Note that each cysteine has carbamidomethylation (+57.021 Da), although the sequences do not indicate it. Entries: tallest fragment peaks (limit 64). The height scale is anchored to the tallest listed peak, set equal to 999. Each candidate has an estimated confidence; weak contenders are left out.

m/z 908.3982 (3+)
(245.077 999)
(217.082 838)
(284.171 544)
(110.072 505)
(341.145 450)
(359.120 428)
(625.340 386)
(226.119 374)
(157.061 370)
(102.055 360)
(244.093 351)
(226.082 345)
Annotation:
mz,ion
284.17,y2
625.34,y6
245.08,b2
359.12,b3
217.08,a2
226.08,int. EN-H2O
226.12,int. PQ
244.09,int. EN
341.15,int. PQD
102.06,imm E
110.07,imm H
Top hit: DENSPQDQEALEEGDANQQNGGIHK
Confidence: about even
Measured neutral mass: 2722.173 Da

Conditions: The biological material was derived from Rattus norvegicus. Enzyme: trypsin.